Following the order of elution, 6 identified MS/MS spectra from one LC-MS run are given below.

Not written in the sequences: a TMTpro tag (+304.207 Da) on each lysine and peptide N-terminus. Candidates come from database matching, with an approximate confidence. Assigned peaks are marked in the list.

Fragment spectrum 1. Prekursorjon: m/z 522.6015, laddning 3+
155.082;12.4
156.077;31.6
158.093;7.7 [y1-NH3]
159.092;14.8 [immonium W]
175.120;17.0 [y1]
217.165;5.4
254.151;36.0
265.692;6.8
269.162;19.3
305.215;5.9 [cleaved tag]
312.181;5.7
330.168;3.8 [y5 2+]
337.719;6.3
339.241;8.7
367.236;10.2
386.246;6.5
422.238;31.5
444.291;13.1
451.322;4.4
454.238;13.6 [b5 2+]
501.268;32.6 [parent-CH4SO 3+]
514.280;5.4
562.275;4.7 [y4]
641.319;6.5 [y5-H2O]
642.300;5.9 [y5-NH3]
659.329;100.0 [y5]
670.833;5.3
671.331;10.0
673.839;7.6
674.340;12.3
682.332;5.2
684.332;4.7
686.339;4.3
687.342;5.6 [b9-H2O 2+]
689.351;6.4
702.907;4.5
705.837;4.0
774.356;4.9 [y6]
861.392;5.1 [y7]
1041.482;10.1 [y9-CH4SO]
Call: RPM[+15.9949]SDPSWNR, probability 0.99

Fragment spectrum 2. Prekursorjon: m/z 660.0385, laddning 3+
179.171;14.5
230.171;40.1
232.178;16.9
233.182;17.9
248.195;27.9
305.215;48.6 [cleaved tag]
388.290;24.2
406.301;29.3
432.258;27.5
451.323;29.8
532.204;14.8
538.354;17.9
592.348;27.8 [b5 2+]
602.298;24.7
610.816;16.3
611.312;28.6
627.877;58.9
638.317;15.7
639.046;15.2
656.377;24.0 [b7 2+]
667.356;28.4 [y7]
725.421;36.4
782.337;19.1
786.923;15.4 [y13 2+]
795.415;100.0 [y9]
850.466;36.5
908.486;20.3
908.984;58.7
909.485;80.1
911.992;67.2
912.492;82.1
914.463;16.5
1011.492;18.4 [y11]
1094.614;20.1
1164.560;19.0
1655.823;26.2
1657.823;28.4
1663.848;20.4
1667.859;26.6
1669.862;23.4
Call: TKETDGAPSGPGPR, probability 0.90

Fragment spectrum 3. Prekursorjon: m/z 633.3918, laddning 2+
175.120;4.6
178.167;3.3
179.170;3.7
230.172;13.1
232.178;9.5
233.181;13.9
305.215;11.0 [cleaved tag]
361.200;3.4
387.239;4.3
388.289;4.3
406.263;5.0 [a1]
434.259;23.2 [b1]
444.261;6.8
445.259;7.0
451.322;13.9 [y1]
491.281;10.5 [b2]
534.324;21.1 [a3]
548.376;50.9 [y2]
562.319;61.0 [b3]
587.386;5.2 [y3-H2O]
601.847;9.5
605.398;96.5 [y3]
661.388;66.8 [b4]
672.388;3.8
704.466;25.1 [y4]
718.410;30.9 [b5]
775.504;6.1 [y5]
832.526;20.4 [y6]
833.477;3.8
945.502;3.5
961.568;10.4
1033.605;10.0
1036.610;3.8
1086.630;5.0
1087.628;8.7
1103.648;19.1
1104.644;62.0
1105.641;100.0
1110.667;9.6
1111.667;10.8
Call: EGAVGPK, probability 0.99

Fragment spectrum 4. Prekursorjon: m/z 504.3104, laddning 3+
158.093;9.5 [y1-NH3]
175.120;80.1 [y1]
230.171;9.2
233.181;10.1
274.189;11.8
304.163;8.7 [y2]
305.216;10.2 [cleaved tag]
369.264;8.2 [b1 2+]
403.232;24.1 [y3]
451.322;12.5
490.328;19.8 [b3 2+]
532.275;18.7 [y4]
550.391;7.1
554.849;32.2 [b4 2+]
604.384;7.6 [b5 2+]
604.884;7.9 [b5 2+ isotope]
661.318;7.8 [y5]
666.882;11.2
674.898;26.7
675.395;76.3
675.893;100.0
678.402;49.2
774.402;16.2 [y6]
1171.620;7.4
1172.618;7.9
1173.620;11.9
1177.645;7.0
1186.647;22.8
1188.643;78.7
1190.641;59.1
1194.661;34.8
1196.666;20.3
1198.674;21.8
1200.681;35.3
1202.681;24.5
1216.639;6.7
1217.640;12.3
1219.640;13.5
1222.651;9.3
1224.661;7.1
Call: KLEEVER, probability 0.99

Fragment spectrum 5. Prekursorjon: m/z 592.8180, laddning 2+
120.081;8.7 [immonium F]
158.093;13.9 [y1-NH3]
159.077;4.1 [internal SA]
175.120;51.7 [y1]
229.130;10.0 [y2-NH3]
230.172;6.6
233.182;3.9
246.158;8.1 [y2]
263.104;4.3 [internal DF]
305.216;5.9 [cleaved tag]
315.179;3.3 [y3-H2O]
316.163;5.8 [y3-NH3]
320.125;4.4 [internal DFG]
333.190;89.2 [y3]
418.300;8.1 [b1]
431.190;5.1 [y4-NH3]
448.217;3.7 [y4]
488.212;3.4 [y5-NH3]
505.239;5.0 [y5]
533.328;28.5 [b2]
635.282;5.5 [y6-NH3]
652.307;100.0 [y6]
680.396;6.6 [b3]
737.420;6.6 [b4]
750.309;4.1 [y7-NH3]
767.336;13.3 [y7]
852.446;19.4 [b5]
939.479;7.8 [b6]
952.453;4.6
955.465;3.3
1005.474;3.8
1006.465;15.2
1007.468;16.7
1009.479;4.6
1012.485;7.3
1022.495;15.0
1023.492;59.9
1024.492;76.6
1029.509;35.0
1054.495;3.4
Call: IDFGDSAR, probability 0.99

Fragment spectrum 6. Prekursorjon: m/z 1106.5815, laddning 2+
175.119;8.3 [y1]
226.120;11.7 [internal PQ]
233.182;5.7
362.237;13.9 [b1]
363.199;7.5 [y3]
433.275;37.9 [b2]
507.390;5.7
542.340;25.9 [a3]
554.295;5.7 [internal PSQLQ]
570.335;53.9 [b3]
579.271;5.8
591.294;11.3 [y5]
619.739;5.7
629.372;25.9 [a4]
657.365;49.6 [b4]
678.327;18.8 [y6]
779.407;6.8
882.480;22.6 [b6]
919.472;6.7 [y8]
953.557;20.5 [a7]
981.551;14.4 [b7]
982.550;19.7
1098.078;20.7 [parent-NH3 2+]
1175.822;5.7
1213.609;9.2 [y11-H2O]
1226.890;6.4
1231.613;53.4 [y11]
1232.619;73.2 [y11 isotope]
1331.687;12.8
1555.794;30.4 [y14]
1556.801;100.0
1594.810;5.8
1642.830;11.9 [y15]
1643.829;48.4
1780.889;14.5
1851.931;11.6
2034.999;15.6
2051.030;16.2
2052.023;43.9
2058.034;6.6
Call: GAHSPQVPSQLQSPMTSR, probability 0.99

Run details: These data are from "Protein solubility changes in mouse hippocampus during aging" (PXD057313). The sample derives from Mus musculus. Experimental condition: run type: fraction series; material: hippocampus; fraction: 40. The peptides result from digestion with trypsin. Recorded with HCD fragmentation (instrument: Orbitrap Exploris 480).